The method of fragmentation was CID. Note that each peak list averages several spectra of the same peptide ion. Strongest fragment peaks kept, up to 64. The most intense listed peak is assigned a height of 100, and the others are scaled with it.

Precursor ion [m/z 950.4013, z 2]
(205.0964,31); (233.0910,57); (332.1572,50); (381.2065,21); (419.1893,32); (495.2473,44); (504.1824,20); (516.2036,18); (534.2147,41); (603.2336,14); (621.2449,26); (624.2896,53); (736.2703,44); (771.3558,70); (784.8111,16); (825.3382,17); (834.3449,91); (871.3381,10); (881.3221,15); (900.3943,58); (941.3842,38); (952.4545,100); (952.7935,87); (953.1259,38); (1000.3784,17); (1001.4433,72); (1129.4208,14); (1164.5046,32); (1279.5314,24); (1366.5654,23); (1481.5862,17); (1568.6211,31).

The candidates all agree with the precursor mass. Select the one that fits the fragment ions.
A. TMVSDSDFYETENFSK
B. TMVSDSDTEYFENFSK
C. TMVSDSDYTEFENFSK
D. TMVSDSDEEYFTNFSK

TMVSDSDYTEFENFSK, choice C. How many b and y ions does each candidate match? 16 for A, 18 for B, 21 for C and 15 for D.

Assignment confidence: 99%
Peak annotations:
a2: 205.0964
b2: 233.0910
b3: 332.1572
y3: 381.2065
b4: 419.1893
y4: 495.2473
b5-H2O: 516.2036
b5: 534.2147
b6-H2O: 603.2336
b6: 621.2449
y5: 624.2896
b7: 736.2703
y6: 771.3558
y13++: 784.8111
y14-H2O++: 825.3382
y14++: 834.3449
b8-H2O: 881.3221
y7: 900.3943
p-H2O++: 941.3842
b9: 1000.3784
y8: 1001.4433
b10: 1129.4208
y9: 1164.5046
y10: 1279.5314
y11: 1366.5654
y12: 1481.5862
y13: 1568.6211